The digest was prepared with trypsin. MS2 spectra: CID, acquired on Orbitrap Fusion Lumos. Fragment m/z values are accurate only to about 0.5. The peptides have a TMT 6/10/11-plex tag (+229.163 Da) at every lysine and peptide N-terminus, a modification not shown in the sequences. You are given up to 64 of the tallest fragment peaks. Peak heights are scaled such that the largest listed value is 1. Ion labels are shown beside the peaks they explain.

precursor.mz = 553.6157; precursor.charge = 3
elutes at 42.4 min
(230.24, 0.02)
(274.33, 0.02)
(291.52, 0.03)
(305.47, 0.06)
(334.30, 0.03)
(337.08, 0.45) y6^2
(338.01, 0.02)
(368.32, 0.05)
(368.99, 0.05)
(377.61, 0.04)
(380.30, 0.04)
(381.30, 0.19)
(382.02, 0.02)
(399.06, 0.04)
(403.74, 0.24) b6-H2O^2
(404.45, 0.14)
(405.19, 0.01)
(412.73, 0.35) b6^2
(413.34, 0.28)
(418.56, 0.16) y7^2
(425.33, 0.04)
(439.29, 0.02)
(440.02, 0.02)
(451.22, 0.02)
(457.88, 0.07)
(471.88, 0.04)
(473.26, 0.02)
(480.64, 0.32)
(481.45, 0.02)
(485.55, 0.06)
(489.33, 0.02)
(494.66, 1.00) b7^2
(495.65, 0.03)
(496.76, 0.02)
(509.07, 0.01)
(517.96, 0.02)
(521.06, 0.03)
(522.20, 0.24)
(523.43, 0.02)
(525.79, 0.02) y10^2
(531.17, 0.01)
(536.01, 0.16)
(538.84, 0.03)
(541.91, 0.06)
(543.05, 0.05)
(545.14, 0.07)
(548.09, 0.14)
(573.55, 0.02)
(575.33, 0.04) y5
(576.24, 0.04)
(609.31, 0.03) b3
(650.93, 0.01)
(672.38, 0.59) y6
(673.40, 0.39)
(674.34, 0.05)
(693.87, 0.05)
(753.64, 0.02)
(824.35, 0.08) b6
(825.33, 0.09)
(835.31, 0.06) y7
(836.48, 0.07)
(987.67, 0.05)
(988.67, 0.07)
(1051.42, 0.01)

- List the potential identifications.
  HEIGSAYPGDEVR
Reliability: 98%

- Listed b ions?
  b3, b6 and b7.

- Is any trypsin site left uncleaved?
  Count: 0.

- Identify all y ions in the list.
  y5, y6, y7 and y10.